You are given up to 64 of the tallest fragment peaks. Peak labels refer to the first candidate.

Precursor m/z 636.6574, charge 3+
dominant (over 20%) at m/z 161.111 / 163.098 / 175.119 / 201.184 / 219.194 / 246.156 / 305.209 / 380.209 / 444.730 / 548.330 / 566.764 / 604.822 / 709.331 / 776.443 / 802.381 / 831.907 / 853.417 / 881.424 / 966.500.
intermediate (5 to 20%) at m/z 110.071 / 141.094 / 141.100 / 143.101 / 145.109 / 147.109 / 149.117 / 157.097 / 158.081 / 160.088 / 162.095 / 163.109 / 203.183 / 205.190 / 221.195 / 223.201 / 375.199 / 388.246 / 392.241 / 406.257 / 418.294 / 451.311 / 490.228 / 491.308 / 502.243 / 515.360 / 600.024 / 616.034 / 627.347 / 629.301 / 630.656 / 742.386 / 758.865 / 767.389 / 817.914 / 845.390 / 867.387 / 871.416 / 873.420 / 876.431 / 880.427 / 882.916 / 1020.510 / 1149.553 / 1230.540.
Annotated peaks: y1 (175.119) | y2 (246.156) | y3 (375.199) | y4 (490.228) | y6++ (380.209) | y7++ (444.730) | y8++ (502.243) | y9++ (566.764) | y12++ (709.331) | y13++ (758.865) | b1 (392.241) | b2 (491.308) | b3 (548.330) | b5 (776.443) | b7 (1020.510) | b8 (1149.553) | b11++ (767.389) | b12++ (831.907) | y5-NH3 (629.301) | y6-NH3 (742.386) | y7-NH3 (871.416) | precursor-H2O+++ (630.656) | VG internal (157.097)
Proposed sequence: [iTRAQ8plex]-SVGLDEDEIRN[Deamidated]EAR
Estimated probability: 99%
Error: -1.8 ppm
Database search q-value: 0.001
From protein: Uncharacterized protein (PHATRDRAFT_37959, B7G4J1)
Species: Phaeodactylum tricornutum
Neutral mass: 1906.950 Da
Order not shown by the fragments: L4-D5, I9-R10

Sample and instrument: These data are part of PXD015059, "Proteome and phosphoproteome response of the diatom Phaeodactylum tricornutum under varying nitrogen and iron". Source organism: Phaeodactylum tricornutum. Trypsin digestion, iTRAQ 8-plex labelling, fractionation, IMAC phosphopeptide enrichment for phospho runs, LC-MS/MS on LTQ Orbitrap Velos or Velos Pro. Proteolytic enzyme: trypsin. The experiment used LTQ Orbitrap Velos as its mass spectrometer.